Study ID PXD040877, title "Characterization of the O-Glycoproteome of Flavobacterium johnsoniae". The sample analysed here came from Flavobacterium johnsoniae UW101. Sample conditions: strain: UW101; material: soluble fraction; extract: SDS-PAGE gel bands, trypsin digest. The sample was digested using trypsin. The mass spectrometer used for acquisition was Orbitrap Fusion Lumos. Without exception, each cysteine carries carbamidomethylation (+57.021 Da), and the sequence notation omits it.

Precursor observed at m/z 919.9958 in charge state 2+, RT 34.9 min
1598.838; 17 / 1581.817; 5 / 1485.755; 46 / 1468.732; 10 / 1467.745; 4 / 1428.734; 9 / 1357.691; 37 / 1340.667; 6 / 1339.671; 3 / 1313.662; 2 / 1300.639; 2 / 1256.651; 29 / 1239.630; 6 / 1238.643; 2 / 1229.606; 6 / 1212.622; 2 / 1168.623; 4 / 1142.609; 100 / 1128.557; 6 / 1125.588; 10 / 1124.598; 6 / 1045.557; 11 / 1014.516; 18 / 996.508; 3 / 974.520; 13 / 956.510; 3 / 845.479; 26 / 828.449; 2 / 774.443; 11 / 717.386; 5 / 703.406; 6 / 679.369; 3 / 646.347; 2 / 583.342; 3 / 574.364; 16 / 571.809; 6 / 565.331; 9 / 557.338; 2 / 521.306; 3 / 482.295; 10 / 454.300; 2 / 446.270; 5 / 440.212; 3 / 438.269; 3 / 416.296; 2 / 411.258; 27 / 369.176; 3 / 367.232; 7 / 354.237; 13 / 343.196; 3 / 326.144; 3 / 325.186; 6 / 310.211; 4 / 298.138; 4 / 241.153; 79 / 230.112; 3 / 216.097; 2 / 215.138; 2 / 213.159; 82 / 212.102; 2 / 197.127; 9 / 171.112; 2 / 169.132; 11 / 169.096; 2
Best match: (+26.02)-TLIGATNPAEAAEGTIRK
How sure: good, 85%
Modified residues: an acetaldehyde adduct on the N-terminus
Error: -6.9 ppm
Bonds covered: 13 of 17
Residues the ladder does not order: T1-L2, G14-T15, I16-K18
Ions assigned: 416.296 is y3, 574.364 is y5, 703.406 is y6, 774.443 is y7, 845.479 is y8, 974.520 is y9, 1045.557 is y10, 1142.609 is y11, 571.809 is y11²⁺, 1256.651 is y12, 1357.691 is y13, 1428.734 is y14, 1485.755 is y15, 1598.838 is y16, 241.153 is b2, 354.237 is b3, 411.258 is b4, 482.295 is b5, 583.342 is b6, 557.338 is y5-NH3, 828.449 is y8-NH3, 956.510 is y9-H2O, 1124.598 is y11-H2O, 1125.588 is y11-NH3, 1238.643 is y12-H2O, 1239.630 is y12-NH3, 1340.667 is y13-NH3, 1467.745 is y15-H2O, 1468.732 is y15-NH3, 1581.817 is y16-NH3, 565.331 is b6-H2O, 679.369 is b7-H2O, 213.159 is a2, 454.300 is a5, 169.096 is internal PA, 171.112 is internal IG, 197.127 is internal TI-H2O, 212.102 is internal NP, 215.138 is internal TI, 216.097 is internal TN, 230.112 is internal GAT, 298.138 is internal PAE, 343.196 is internal IGAT, 369.176 is internal PAEA, 440.212 is internal PAEAA